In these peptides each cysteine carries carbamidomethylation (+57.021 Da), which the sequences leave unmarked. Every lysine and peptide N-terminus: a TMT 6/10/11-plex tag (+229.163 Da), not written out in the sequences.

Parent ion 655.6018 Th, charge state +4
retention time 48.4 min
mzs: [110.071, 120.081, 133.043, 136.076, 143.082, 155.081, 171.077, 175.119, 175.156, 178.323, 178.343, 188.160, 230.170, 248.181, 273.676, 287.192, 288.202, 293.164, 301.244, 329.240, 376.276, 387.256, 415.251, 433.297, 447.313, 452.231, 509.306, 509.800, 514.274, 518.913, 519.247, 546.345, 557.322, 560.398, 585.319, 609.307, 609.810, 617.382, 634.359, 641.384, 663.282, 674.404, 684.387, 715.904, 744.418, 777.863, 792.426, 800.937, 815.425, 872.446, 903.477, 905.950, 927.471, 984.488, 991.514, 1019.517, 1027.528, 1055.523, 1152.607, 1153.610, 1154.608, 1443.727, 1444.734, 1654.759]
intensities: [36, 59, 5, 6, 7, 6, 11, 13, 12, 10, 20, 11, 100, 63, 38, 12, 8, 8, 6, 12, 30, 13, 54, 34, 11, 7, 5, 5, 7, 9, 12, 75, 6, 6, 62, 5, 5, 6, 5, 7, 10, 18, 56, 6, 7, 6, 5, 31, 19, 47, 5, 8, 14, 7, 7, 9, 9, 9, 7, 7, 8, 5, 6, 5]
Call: GQP(ox)GVMGFP(ox)GP(ox)KGNDGAP(ox)GK, 0.75 / another sequence or form, 0.25
Identified fragments: 120.081 -> Imm-F; 143.082 -> internal P(ox)G-CO; 171.077 -> internal P(ox)G; 230.170 -> cleaved tag; 273.676 -> y3 2+; 287.192 -> b1; 376.276 -> y1; 387.256 -> a2; 415.251 -> b2; 433.297 -> y2; 546.345 -> y3; 557.322 -> a4; 585.319 -> b4; 617.382 -> y4; 641.384 -> internal P(ox)GP(ox)K; 674.404 -> y5; 684.387 -> b5; 715.904 -> y10 2+; 744.418 -> y11 2+; 792.426 -> y12-NH3 2+; 800.937 -> y12 2+; 815.425 -> b6; 872.446 -> b7; 903.477 -> y7; 1019.517 -> b8

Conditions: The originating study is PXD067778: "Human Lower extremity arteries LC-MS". The biological material was derived from Homo sapiens. Sample conditions: material: lower extremity artery. The proteins were cleaved with trypsin. The spectra come from TripleTOF 5600, and fragmentation was by HCD.